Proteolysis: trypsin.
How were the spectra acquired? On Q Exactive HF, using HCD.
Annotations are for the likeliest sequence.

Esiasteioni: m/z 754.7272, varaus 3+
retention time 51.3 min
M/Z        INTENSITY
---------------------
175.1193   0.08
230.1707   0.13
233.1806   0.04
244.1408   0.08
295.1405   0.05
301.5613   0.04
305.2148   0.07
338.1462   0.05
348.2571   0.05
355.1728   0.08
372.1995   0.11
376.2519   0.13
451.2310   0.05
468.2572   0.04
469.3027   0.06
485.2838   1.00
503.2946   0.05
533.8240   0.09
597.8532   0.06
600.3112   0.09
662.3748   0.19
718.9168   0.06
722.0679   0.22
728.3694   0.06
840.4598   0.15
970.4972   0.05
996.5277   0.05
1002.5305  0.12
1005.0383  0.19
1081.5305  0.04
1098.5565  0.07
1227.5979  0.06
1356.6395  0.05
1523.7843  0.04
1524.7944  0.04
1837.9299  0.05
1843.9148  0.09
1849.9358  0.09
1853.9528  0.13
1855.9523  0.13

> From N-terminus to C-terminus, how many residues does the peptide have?
Length: 13 residues.

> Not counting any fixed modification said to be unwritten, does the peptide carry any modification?
Yes. To be listed: a TMTpro tag on the N-terminus, a TMTpro tag on K2 and phosphorylation on S12.

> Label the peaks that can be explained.
485.2838 y4-H3PO4, 722.0679 precursor-H3PO4+++, 662.3748 b6++, 840.4598 b9++, 376.2519 b1, 372.1995 y3-H3PO4, 600.3112 y5-H3PO4, 533.8240 b4++, 175.1193 y1, 244.1408 y2-H3PO4, 1098.5565 y9-H3PO4, 305.2148 cleaved tag, 597.8532 b5++, 728.3694 y6-H3PO4, 718.9168 b7++, 469.3027 b3++, 1227.5979 y10-H3PO4, 970.4972 y8-H3PO4, 1356.6395 y11-H3PO4, 348.2571 a1

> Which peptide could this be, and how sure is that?
(+304.21)-AK(+304.21)EEQELQDIQS(+79.97)R - near certain, 99%

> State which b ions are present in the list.
b1, b3, b4, b5, b6, b7 and b9.

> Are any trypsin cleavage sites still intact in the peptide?
The enzyme failed to cut after K2, giving a count of 1.

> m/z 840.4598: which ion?
Peak at m/z 840.4598, assigned b9++: the first 9 residues (AKEEQELQD), charge 2+.